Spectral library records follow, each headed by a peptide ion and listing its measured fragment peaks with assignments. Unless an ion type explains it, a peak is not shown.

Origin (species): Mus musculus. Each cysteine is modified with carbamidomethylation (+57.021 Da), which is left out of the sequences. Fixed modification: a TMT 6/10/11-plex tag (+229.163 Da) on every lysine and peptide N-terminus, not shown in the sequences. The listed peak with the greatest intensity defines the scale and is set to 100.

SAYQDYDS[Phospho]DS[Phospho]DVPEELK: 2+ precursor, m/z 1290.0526
136.0763  9 imm. Y; 199.1083  8 PE-CO internal; 227.1034  21 PE internal; 230.1709  100 intact tag
289.2082  14 a1; 317.2030  35 b1; 356.1460  14 PEE internal; 360.2453  21 a2
376.2767  49 y1; 388.2404  44 b2; 489.3613  28 y2; 523.3093  17 a3
551.3043  32 b3; 600.3940  8 y3-H2O; 618.4043  19 y3; 651.3688  9 a4
679.3637  20 b4; 794.3907  65 b5; 826.4901  7 y5-H2O; 844.5005  72 y5
943.5693  18 y6; 957.4553  8 b6; 1072.4819  16 b7; 1256.5302  7 b9-H3PO4
Confidence: confident

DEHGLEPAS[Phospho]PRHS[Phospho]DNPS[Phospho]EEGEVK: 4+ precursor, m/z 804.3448
110.0717  35 imm. H; 187.0720  9 EG internal; 230.1707  65 intact tag; 306.1535  74 b3²⁺
334.6642  100 b4²⁺; 345.1975  41 b1; 376.2764  98 y1; 391.2065  18 b5²⁺
446.2453  13 a2; 455.7278  31 b6²⁺; 474.2404  56 b2; 475.3451  71 y2
583.3058  14 a3; 604.3878  18 y3; 611.3005  28 b3; 661.4097  66 y4
668.3213  53 b4; 753.4120  19 a5; 772.4442  15 y5-H2O; 781.4058  22 b5
790.4534  26 y5; 882.4553  13 a6; 910.4513  44 b6; 1147.5669  10 b9-H3PO4
Confidence: confident

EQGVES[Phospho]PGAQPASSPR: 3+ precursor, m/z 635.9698
175.1196  7 y1; 230.1709  20 intact tag; 255.1458  22 y2-NH3; 272.1725  9 y2
307.6670  7 y6²⁺; 359.2163  9 b1; 362.6914  10 y7-H2O²⁺; 446.2368  16 y4
487.2727  12 b2; 516.3008  7 a3; 517.2742  24 y5; 544.2943  48 b3
597.2989  6 y6-NH3; 614.3273  100 y6; 615.3684  29 a4; 643.3630  63 b4
725.3588  9 y7-NH3; 742.3868  12 y7; 772.4062  11 b5; 813.4243  8 y8
841.4279  26 b6-H3PO4; 870.4460  9 y9; 995.5023  10 b8-H3PO4; 1066.5399  8 b9-H3PO4
Confidence: confident